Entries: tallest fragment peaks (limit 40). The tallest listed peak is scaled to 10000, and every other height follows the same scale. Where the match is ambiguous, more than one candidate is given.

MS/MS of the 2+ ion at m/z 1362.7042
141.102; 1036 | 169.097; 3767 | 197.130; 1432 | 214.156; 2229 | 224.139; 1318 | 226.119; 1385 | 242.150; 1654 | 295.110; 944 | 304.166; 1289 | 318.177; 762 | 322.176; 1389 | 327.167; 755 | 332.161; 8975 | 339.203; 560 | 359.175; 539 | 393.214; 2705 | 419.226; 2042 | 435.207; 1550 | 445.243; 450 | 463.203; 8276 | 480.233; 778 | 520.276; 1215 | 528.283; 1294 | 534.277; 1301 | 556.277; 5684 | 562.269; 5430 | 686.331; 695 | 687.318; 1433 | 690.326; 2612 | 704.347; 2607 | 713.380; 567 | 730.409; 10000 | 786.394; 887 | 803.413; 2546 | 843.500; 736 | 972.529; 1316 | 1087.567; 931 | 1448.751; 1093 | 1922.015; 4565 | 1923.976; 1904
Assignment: QLPAYMVPQTFTFLDELPLTTNGK, probability 50%; QLPAYMVPQTFTFLDEIPLTTNGK, probability 50%
These differ only by I and L, which have the same mass.
Assignments under the best match: 318.177 y3; 419.226 y4; 520.276 y5; 730.409 y7; 843.500 y8; 972.529 y9; 1087.567 y10; 1448.751 y13; 1922.015 y17; 242.150 b2; 339.203 b3; 704.347 b6; 803.413 b7; 713.380 y7-NH3; 224.139 b2-H2O; 322.176 b3-NH3; 393.214 b4-NH3; 556.277 b5-NH3; 686.331 b6-H2O; 687.318 b6-NH3; 786.394 b7-NH3; 214.156 a2; 141.102 internal PA-CO; 169.097 internal PA; 197.130 internal VP; 226.119 internal PQ; 295.110 internal YM; 327.167 internal PQT; 332.161 internal PAY; 445.243 internal LPAY; 463.203 internal PAYM; 562.269 internal PAYMV

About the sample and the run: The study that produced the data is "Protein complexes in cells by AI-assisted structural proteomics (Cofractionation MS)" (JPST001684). The biological material was derived from Bacillus subtilis subsp. subtilis str. 168. Recorded for this sample: strain: 168. Cleavage enzyme: trypsin. Data were collected on Q Exactive.